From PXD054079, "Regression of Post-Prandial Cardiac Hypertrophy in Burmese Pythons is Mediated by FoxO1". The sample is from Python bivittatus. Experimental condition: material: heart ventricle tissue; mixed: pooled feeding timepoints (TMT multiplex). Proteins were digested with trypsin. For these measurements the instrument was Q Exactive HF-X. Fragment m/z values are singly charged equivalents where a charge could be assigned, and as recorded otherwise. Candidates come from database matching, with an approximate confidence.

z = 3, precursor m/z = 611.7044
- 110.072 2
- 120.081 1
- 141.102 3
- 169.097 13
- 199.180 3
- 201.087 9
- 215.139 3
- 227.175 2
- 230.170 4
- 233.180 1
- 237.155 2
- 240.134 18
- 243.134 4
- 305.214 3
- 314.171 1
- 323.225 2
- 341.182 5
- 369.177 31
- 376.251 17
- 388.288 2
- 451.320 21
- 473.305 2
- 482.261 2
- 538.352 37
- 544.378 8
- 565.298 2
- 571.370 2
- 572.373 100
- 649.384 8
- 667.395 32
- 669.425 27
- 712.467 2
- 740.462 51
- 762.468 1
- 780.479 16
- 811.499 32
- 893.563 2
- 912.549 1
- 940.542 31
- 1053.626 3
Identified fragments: 141.102: int PA-CO, 169.097: int PA, 199.180: int LL-CO, 201.087: int AE, 215.139: int EL-CO, 227.175: int LL, 240.134: int PAA, 243.134: int EL, 305.214: cleaved tag, 314.171: int AEL, 369.177: int PAAE, 376.251: b(1), 451.320: y(1), 473.305: b(2), 482.261: int PAAEL, 538.352: y(2), 544.378: a(3), 565.298: int PVPAAE, 572.373: b(3), 649.384: y(3)-H2O, 667.395: y(3), 669.425: b(4), 712.467: a(5), 740.462: b(5), 762.468: y(4)-H2O, 780.479: y(4), 811.499: b(6), 893.563: y(5), 912.549: a(7), 940.542: b(7), 1053.626: b(8)
Matches:
* (tmtpro)-APVPAAELLESK(tmtpro) 99%
Mods: a TMTpro tag on the N-terminus and a TMTpro tag on K12
Theoretical neutral mass: 1832.0904 Da
Precursor mass error: +0.5 ppm
Cleavages seen: 11 of 11